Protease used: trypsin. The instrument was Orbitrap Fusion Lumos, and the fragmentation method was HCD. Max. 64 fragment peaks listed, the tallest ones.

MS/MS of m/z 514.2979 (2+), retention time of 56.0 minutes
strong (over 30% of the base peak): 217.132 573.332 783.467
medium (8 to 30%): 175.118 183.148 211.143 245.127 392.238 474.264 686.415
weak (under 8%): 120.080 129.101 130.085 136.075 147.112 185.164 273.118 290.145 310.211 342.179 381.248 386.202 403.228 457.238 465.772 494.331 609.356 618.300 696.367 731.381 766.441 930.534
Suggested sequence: PFPIVALDR
ID confidence: firm, 99%
PTMs: none | Elemental formula: C49H78N12O12 | Precursor mass error: -4.8 ppm | Cleavages seen: 8 of 8 | Residues whose order the peaks leave open: none
Peak identities:
m/z 175.118: y1
m/z 290.145: y2
m/z 403.228: y3
m/z 474.264: y4
m/z 573.332: y5
m/z 686.415: y6
m/z 783.467: y7
m/z 392.238: y7^2
m/z 930.534: y8
m/z 465.772: y8^2
m/z 245.127: b2
m/z 342.179: b3
m/z 273.118: y2-NH3
m/z 386.202: y3-NH3
m/z 457.238: y4-NH3
m/z 766.441: y7-NH3
m/z 217.132: a2
m/z 183.148: PI-CO internal
m/z 211.143: PI internal
m/z 310.211: PIV internal
m/z 381.248: PIVA internal
m/z 494.331: PIVAL internal
m/z 609.356: PIVALD internal
m/z 120.080: imm F